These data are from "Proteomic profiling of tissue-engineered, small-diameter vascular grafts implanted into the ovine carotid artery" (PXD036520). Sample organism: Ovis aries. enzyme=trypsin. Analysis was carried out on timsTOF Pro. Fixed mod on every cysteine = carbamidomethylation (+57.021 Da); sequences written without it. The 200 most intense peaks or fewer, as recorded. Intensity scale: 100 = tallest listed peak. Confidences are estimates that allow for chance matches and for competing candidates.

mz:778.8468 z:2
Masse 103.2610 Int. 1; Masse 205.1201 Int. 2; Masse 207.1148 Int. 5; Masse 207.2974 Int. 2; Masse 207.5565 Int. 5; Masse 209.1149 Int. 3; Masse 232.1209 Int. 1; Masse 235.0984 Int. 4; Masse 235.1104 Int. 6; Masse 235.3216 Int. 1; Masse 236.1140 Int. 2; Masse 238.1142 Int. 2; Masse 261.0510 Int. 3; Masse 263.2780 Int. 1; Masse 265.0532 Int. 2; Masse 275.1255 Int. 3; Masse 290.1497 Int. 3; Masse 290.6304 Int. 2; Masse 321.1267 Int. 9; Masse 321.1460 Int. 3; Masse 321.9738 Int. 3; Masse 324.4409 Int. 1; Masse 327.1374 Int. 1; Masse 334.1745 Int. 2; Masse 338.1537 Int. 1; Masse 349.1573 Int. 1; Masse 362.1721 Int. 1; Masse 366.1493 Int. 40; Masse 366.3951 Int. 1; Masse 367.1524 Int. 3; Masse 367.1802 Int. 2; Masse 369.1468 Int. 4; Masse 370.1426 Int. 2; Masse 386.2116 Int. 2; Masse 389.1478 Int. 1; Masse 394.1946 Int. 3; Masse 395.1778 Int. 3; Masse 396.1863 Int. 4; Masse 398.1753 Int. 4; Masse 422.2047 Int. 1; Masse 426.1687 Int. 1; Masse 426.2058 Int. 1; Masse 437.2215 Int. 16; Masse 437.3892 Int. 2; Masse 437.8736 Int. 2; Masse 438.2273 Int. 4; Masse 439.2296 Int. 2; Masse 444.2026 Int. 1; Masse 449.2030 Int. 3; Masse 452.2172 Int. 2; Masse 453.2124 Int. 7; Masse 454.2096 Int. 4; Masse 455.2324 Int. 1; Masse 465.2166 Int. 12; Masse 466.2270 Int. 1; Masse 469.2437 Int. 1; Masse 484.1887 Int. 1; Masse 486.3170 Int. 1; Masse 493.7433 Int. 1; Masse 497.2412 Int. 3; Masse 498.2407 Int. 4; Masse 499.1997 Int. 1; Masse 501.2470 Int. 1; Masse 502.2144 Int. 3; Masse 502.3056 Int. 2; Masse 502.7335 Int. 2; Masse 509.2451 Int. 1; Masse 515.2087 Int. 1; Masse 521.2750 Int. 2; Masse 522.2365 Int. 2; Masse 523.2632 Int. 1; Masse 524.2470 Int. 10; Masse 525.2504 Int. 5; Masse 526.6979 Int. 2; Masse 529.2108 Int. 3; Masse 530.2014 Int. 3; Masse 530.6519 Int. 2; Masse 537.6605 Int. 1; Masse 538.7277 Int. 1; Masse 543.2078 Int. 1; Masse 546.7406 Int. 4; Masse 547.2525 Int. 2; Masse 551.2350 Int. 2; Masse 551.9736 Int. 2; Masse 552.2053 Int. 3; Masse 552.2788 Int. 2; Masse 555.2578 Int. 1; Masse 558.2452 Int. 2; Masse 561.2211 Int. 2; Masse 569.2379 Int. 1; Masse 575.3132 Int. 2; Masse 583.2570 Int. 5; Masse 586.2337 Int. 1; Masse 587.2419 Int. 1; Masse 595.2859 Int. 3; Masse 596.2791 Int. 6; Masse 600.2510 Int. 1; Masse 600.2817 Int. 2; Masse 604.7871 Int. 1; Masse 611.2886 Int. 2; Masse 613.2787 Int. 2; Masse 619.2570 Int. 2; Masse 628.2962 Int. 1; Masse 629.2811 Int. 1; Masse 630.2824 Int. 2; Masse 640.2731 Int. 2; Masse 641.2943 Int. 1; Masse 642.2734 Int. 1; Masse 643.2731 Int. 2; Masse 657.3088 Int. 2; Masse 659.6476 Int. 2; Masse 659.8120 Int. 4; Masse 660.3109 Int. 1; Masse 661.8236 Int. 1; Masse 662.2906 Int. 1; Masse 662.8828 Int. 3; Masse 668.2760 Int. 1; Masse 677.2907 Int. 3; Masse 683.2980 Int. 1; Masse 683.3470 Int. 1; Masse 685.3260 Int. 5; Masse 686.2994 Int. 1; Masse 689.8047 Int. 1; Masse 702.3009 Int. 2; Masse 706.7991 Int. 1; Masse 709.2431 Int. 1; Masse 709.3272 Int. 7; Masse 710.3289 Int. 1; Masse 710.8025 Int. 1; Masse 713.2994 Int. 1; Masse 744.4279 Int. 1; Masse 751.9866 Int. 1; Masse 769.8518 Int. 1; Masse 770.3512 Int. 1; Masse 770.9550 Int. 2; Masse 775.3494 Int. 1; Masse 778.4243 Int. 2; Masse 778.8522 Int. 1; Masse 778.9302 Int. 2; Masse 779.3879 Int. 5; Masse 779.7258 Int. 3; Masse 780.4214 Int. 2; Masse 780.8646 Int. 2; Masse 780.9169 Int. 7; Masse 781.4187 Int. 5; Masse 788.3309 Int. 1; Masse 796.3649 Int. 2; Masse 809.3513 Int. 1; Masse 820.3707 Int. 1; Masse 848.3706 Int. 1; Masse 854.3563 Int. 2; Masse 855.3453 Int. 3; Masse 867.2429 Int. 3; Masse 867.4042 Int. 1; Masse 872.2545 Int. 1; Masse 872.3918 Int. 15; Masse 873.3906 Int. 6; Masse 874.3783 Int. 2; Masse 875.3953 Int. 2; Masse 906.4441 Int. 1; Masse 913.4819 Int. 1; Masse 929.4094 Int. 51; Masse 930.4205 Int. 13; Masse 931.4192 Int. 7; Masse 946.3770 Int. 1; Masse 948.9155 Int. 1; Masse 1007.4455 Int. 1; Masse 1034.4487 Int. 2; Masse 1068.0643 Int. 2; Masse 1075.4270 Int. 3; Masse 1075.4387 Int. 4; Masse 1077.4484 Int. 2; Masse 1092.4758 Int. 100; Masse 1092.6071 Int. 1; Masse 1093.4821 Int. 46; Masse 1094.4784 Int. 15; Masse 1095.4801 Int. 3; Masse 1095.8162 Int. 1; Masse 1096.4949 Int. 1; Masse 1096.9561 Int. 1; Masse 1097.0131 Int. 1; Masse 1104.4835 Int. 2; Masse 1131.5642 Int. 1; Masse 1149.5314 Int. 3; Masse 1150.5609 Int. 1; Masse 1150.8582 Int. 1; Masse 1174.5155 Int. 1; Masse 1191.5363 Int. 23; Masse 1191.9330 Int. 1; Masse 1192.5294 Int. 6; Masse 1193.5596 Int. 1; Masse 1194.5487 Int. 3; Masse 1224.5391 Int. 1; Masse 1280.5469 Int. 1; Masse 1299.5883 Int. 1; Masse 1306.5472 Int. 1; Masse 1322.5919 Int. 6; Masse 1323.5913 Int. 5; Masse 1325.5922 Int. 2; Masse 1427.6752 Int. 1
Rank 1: YAMVYGYNAAYDR, firm, 99%
Modified residues: none
Formula: C71H97N17O21S
Calculated mass: 1555.6766 Da
Error: +1.6 ppm
Intensity explained: 60%
Backbone bonds with an ion: 10 of 12
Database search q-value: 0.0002
Protein: Matrix Gla protein (JEQ12_014911, A0A6P3EB73)
Organism: Ovis aries
Measured neutral mass: 1555.679 Da
Residues the ladder does not order: Y1-A2, D12-R13
Marked peaks: y9 = 1092.4758 | y8 = 929.4094 | y9 M+1 = 1093.4821 | b3 = 366.1493 | y10 = 1191.5363 | a4 = 437.2215 | y7 = 872.3918 | y9 M+2 = 1094.4784 | y8 M+1 = 930.4205 | b4 = 465.2166 | y4 = 524.2470 | y3 = 453.2124 | y8 M+2 = 931.4192 | y6 = 709.3272 | y10 M+1 = 1192.5294 | y7 M+1 = 873.3906 | y10++ = 596.2791 | b2 = 235.1104 | y11 = 1322.5919 | y4 M+1 = 525.2504 | y11 M+1 = 1323.5913 | a2 = 207.1148 | y9-NH3 = 1075.4387 | y9++ = 546.7406 | a4 M+1 = 438.2273 | b3 M+1 = 367.1524 | y5 = 595.2859 | y2 = 290.1497 | y9 M+3 = 1095.4801 | b10 = 1104.4835 | b2 M+1 = 236.1140 | a4 M+2 = 439.2296 | a3 = 338.1537 | precursor-H2O++ = 769.8518 | precursor++ = 778.8522 | y10-NH3 = 1174.5155 | y6 M+1 = 710.3289 | precursor-H2O++ M+1 = 770.3512 | a7 = 820.3707 | b7 = 848.3706